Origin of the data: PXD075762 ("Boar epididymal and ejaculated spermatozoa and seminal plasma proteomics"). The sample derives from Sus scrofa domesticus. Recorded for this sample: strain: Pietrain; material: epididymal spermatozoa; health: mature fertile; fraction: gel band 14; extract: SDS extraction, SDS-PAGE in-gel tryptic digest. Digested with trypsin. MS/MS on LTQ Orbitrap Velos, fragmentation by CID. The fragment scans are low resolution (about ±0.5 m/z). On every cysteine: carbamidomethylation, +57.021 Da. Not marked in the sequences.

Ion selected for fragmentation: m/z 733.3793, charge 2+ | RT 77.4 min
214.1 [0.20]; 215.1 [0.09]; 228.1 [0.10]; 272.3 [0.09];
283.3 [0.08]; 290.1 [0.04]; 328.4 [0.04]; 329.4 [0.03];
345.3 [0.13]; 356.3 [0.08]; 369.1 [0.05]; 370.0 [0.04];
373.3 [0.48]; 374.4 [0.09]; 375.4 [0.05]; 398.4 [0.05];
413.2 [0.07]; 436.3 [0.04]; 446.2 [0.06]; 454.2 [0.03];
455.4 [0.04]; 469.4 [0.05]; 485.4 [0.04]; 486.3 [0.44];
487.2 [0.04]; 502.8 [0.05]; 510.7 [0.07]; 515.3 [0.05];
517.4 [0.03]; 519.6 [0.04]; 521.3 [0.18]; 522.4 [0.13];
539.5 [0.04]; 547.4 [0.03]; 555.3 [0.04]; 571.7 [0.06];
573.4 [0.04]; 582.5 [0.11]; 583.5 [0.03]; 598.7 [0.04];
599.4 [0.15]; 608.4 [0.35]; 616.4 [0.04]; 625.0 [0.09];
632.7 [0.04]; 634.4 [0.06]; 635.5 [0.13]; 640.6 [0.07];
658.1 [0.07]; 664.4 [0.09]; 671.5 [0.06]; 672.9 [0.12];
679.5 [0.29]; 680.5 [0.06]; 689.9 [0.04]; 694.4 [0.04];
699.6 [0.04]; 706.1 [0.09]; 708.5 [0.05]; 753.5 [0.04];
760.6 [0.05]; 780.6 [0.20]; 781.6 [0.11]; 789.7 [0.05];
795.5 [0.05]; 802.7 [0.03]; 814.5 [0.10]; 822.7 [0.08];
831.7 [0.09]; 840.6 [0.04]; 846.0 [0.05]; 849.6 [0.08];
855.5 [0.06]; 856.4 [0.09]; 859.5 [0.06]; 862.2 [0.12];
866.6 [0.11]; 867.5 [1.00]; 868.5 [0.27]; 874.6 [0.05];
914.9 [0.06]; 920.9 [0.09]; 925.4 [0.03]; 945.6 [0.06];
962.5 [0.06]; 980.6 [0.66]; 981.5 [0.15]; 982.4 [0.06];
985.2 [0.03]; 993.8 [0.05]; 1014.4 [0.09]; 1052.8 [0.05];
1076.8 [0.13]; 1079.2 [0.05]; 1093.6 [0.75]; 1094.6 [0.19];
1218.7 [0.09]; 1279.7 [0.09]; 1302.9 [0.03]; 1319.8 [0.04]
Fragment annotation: 521.3 [y4+] | 608.4 [y5+ +S] | 679.5 [y6+ +A] | 780.6 [y7+ +T] | 867.5 [y8+ +S] | 980.6 [y9+ +L] | 1093.6 [y10+ +I] | 547.4 [y10++] | 1279.7 [y11+ +W] | 373.3 [b2+ +WW] | 486.3 [b3+ +I] | 599.4 [b4+ +L] | 945.6 [b8+] | 1218.7 [b10+ +CL] | 1319.8 [b11+ +T] | 849.6 [y8-H2O+] | 962.5 [y9-H2O+] | 840.6 [b7-H2O+] | 345.3 [a2+] | 374.4 [b2+ M+1] | 487.2 [b3+ M+1] | 680.5 [y6+ M+1] | 781.6 [y7+ M+1] | 868.5 [y8+ M+1] | 981.5 [y9+ M+1] | 1094.6 [y10+ M+1]
Ranking:
#1 WWILSTASCLTK [very high]
Formula: C68H104N16O18S
Calculated monoisotopic mass: 1464.7435 Da
Protein's organism: Sus scrofa
Precursor neutral mass: 1464.744 Da
Order not fixed by the main ion series: C9-L10